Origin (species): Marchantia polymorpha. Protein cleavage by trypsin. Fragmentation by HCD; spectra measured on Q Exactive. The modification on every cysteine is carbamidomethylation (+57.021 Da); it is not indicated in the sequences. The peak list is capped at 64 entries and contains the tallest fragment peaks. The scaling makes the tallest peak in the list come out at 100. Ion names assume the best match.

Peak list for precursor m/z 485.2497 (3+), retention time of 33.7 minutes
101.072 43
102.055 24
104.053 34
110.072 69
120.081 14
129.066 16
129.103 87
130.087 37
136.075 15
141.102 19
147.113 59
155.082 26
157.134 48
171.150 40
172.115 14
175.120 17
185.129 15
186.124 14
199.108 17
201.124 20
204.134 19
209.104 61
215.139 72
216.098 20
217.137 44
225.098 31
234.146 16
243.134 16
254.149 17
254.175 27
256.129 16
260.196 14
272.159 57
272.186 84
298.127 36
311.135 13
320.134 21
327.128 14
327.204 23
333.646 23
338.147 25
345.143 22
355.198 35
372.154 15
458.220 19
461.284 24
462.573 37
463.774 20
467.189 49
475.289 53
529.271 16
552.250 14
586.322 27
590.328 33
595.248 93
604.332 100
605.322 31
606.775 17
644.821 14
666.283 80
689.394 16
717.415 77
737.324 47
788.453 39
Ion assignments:
y1	147.113
y2	260.196
y4	475.289
y5	604.332
y6	717.415
y7	788.453
b2	209.104
b3	338.147
b4	467.189
b5	595.248
b5^2+	298.127
b6	666.283
b6^2+	333.646
b7	737.324
y1-H2O	129.103
y1-NH3	130.087
y5-H2O	586.322
b3-H2O	320.134
internal AI-CO	157.134
internal AI	185.129
internal IE-CO	215.139
internal TN	216.098
internal IE	243.134
internal ETN-H2O	327.128
internal ETN	345.143
Q immonium	101.072
E immonium	102.055
H immonium	110.072
Peptide matches:
- HAEEQAAIETNIK (confident)
Calculated monoisotopic mass: 1452.7209 Da; Precursor mass error: +4.4 ppm; Backbone bonds with an ion: 10 of 12; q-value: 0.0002; Source protein: Uncharacterized protein (Mp_4g05140, A0AAF6B6J3); Protein positions: 1202-1214; Species: Marchantia polymorpha; Neutral mass: 1452.727 Da; Order not fixed by the main ion series: H1-A2, T10-N11